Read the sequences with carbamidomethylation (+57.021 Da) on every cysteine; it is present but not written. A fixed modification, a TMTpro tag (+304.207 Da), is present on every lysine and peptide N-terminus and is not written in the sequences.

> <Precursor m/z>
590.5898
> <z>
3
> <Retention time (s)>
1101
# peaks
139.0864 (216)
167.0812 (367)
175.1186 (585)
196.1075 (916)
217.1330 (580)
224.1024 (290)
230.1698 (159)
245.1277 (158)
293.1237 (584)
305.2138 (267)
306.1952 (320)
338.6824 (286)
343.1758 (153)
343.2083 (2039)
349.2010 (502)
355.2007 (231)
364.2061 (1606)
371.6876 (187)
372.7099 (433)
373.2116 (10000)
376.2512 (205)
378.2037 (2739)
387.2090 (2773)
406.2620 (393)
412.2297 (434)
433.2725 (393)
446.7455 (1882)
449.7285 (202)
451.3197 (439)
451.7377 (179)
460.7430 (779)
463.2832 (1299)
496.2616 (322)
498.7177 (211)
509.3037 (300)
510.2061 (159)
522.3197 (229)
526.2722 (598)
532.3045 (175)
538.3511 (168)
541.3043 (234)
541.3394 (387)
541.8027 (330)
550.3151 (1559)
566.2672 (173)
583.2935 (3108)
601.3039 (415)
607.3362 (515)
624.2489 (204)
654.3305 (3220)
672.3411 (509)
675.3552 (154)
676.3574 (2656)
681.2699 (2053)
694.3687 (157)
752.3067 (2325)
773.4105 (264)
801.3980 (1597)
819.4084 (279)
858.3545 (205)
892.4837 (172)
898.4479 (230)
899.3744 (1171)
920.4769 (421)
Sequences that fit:
1. TGSGS[+79.9663]PFAGNS[+79.9663]PAR (99%)
Calculated mass: 1768.7507 Da | Explained intensity: 48% | Cleavages seen: 12 of 13 | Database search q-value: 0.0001 | Observed mass: 1768.748 Da
Assigned peaks: y(1)+ +R at 175.12, y(3)+ +PA at 343.21, y(4)+ +S[+79.9663] at 510.21, y(5)+ +N at 624.25, y(6)+ +G at 681.27, y(7)+ +A at 752.31, y(8)+ +F at 899.37, y(9)++ +P at 498.72, b(1)+ +T at 406.26, b(2)+ +G at 463.28, b(3)+ +S at 550.32, b(4)+ +G at 607.34, y(4)-H3PO4+ at 412.23, y(5)-H3PO4+ at 526.27, y(6)-H3PO4+ at 583.29, y(7)-H3PO4+ at 654.33, y(8)-H3PO4+ at 801.40, y(9)-H3PO4+ at 898.45, y(9)-H3PO4++ at 449.73, b(3)-H2O+ at 532.30, b(5)-H3PO4+ at 676.36, b(6)-H3PO4+ at 773.41, b(7)-H3PO4+ at 920.48, a(3)+ at 522.32, internal PF-CO at 217.13, internal PF at 245.13, cleaved tag at 305.21

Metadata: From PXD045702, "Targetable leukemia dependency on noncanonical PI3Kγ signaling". The analysed material came from Homo sapiens. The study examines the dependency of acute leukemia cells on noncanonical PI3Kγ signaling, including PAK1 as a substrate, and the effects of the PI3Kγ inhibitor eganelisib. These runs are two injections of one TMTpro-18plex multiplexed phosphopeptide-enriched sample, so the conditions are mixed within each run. Proteins were digested with trypsin. Instrument: Orbitrap Fusion Lumos; fragmentation: HCD.